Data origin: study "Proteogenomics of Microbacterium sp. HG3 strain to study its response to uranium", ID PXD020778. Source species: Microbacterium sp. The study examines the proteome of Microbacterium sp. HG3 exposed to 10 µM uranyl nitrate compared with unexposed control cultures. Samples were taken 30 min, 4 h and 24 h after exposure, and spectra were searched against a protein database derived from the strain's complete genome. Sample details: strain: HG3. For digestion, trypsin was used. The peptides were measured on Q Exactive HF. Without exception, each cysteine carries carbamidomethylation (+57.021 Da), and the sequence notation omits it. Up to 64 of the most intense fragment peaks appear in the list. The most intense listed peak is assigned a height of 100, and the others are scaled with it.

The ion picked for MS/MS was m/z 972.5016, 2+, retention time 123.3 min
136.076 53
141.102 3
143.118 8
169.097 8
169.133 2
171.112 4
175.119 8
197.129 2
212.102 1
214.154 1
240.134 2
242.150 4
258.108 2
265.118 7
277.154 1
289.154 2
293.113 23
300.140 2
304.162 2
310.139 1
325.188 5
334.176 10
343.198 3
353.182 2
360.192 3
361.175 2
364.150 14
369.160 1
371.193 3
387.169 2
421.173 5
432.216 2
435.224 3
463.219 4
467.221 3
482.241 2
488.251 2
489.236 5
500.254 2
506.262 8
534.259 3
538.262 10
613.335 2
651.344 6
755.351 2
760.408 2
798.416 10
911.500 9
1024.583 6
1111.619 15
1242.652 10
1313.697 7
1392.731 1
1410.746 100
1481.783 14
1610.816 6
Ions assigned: 175.119: y1 +R, 304.162: y2 +E, 467.221: y3 +Y, 538.262: y4 +A, 651.344: y5 +I, 798.416: y6 +F, 911.500: y7 +L, 1024.583: y8 +L, 1111.619: y9 +S, 1242.652: y10 +M, 1313.697: y11 +A, 1410.746: y12 +P, 1481.783: y13 +A, 1610.816: y14 +E, 171.112: b2 +GI, 334.176: b3 +Y, 463.219: b4 +E, 534.259: b5 +A, 1392.731: y12-H2O, 143.118: a2, 435.224: a4, 506.262: a5, 141.102: AP-CO internal, 169.097: AP internal, 240.134: APA internal, 265.118: YE-CO internal, 277.154: IY internal, 293.113: YE internal, 300.140: PAM internal, 364.150: YEA internal, 387.169: PAMS internal, 500.254: PAMSL internal, 613.335: PAMSLL internal, 136.076: immonium Y
Top candidate: GIYEAPAMSLLFIAYER
Estimated confidence: 99%
Elemental formula: C91H138N20O25S
Theoretical neutral mass: 1942.9863 Da
Precursor error: +1.2 ppm
Cleavages seen: 15 of 16
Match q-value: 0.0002